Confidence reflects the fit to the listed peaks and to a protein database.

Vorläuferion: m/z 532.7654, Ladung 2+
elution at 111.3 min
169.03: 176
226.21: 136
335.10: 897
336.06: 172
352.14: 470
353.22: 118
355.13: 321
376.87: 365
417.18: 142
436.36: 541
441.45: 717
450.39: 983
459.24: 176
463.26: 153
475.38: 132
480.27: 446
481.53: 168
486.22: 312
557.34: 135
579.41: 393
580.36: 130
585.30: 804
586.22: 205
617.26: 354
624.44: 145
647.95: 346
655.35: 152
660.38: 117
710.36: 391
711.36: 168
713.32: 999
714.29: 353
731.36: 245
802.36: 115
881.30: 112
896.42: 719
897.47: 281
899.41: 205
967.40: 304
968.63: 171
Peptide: PAGEMVKWF (99%)
Modifications: none | Precursor mass error: +0.1 ppm | Matched intensity: 62% | Bond coverage: 8 of 8 | Source protein: Probable 5-methyltetrahydropteroyltriglutamate--homocysteine methyltransferase (met26, Q9UT19) | Protein positions: 115-123 | Protein's organism: Schizosaccharomyces pombe | Precursor neutral mass: 1063.516 Da | Peptide ends: one end was not made by the enzyme | Order taken from the database: none
Peaks accounted for:
| m/z | ion |
|---|---|
| 352.14 | y2 |
| 480.27 | y3 |
| 579.41 | y4 |
| 710.36 | y5 |
| 896.42 | y7 |
| 967.40 | y8 |
| 169.03 | b2 |
| 226.21 | b3 |
| 355.13 | b4 |
| 486.22 | b5 |
| 585.30 | b6 |
| 713.32 | b7 |
| 899.41 | b8 |
| 450.39 | b8(2+) |
| 463.26 | y3-NH3 |
| 475.38 | y8-H2O(2+) |
| 353.22 | y2 M+1 |
| 580.36 | y4 M+1 |
| 586.22 | b6 M+1 |
| 711.36 | y5 M+1 |
| 714.29 | b7 M+1 |
| 897.47 | y7 M+1 |

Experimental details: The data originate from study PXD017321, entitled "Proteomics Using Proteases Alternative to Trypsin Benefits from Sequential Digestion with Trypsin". The sample was taken from Schizosaccharomyces pombe OY26. Sample conditions: strain: oy26; material: whole cell lysate; extract: in-gel digest with AspN. Proteolytic enzyme: Asp-N. How were the spectra acquired? On LTQ Orbitrap Elite, using CID. Expect fragment mass errors of up to 0.5 m/z.